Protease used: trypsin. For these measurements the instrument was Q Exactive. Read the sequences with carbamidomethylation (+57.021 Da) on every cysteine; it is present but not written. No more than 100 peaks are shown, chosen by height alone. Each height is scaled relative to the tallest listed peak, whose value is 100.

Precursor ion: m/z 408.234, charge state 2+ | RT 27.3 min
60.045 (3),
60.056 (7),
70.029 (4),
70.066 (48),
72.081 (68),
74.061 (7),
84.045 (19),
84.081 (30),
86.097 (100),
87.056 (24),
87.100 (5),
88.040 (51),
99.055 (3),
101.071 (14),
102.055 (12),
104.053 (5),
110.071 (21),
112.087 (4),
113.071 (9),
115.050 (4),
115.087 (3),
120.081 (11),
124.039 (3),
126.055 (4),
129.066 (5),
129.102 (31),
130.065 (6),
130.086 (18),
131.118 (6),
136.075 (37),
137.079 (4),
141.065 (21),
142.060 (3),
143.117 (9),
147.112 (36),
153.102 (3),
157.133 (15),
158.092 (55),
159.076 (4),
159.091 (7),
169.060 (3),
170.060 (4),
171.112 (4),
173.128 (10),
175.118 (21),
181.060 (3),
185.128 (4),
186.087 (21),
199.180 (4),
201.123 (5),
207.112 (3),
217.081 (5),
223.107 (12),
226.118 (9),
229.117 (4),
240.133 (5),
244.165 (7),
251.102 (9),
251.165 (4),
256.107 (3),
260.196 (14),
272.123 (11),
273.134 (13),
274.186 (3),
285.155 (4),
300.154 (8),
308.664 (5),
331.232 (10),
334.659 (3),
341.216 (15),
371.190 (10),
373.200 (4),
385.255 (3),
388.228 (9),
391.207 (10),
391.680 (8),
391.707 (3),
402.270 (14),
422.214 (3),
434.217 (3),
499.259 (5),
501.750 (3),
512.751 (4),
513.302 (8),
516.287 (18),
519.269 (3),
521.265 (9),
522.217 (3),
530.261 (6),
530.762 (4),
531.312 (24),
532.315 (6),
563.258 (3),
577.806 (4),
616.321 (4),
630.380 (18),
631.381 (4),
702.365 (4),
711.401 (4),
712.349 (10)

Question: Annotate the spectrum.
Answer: Imm-V = 72.081 | Imm-E-H2O = 84.045 | Imm-K-NH3 = 84.081 | Imm-L/I = 86.097 | a1 = 87.056 | Imm-L/I iso1 = 87.100 | Imm-E = 102.055 | y1-H2O = 129.102 | y1-NH3 = 130.086 | y1 = 147.112 | a2 = 158.092 | b2-NH3 = 169.060 | b2 = 186.087 | y2 = 260.196 | internal EAA = 272.123 | b3 = 285.155 | internal AVE = 300.154 | y3 = 331.232 | internal AVEA = 371.190 | y4 = 402.270 | y5-H2O = 513.302 | y5 = 531.312 | y5 iso1 = 532.315 | y6 = 630.380 | y6 iso1 = 631.381

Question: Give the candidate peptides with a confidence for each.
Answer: NAVEAAIK
ID confidence: 0.99

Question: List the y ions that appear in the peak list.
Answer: y1, y2, y3, y4, y5 and y6.

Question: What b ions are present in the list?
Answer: b2 and b3.

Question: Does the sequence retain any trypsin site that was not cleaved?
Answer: No site was missed.